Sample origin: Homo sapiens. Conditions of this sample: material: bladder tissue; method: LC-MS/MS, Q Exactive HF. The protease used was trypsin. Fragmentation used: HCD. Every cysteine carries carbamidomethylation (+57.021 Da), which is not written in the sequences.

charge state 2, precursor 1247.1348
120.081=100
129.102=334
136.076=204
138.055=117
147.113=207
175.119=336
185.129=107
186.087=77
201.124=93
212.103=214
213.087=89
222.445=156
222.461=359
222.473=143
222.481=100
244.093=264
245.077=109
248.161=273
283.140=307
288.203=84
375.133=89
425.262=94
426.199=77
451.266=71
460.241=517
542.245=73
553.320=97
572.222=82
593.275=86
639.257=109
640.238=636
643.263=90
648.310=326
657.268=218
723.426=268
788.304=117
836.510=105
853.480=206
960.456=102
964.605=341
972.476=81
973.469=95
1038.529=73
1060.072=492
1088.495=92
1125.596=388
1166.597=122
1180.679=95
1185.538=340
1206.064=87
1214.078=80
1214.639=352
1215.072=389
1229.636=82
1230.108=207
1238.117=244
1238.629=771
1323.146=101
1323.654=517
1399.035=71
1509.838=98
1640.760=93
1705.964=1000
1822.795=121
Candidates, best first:
  QDMPNAMPVSELTDKLGLQHLR (99%)
Formula: C106H177N31O34S2; Calculated monoisotopic mass: 2492.2516 Da; Precursor mass error: +1.4 ppm; Intensity explained: 50%; Cleavages seen: 13 of 21; Source protein: ADP-ribosylation factor 5 (ARF5, P84085); Neutral mass: 2492.255 Da; Order not fixed by the main ion series: Q1-D2, P4-A6, P8-V9, S10-L12, T13-D14, G17-L18
Annotation:
y(15): 1705.964
parent-NH3 2+: 1238.629
b(6)-NH3: 640.238
y(19) 2+: 1060.072
y(20) 2+: 1125.596
y(8): 964.605
y(1): 175.119
int PNA: 283.140
y(6): 723.426
b(2): 244.093
parent-H2O 2+: 1238.117
b(6): 657.268
int PN: 212.103
y(15) 2+: 853.480
b(7): 788.304
b(6)-H2O: 639.257
y(7): 836.510
y(13): 1509.838
y(4): 553.320
y(10): 1180.679
y(3): 425.262
b(3): 375.133
y(2): 288.203
int NA: 186.087